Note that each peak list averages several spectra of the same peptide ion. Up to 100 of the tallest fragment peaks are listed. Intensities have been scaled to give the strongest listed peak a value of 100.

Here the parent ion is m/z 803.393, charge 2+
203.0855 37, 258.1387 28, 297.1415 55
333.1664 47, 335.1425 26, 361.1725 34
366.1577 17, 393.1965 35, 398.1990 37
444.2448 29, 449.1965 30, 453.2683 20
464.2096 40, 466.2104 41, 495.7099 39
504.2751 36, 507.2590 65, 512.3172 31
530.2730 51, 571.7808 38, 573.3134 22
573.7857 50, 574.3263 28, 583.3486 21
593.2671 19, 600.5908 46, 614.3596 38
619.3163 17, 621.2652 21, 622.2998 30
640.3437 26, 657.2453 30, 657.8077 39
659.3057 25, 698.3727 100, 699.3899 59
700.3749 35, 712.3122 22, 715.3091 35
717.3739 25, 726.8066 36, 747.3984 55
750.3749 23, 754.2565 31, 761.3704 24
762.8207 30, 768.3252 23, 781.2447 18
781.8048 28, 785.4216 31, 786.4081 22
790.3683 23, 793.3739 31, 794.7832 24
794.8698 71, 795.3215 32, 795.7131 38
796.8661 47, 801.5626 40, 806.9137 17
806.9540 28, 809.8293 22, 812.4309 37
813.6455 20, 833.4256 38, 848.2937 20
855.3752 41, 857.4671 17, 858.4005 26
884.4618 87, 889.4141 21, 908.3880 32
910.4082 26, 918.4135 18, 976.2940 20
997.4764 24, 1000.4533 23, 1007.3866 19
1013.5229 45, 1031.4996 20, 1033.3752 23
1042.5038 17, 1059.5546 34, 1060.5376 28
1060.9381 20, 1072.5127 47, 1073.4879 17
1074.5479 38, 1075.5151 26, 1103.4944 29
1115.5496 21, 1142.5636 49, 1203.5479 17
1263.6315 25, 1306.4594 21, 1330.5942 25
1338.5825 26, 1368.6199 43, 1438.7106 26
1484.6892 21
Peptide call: RIELADSVEEMGEK, 99%
Mods: none | Chemical formula: C66H112N18O26S | Calculated monoisotopic mass: 1604.7716 Da | Cleavages seen: 9 of 13
Fragment assignments: y2-H2O 258.1387 | y3 333.1664 | b7^2 393.1965 | y4 464.2096 | b9^2 507.2590 | b4 512.3172 | b10^2 571.7808 | b5 583.3486 | y5 593.2671 | b6 698.3727 | b7 785.4216 | parent-NH3^2 794.8698 | b8 884.4618 | y8 908.3880 | b9 1013.5229 | b10 1142.5636 | b12 1330.5942

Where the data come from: The sample is from Zea mays. Fragment ions were generated by CID.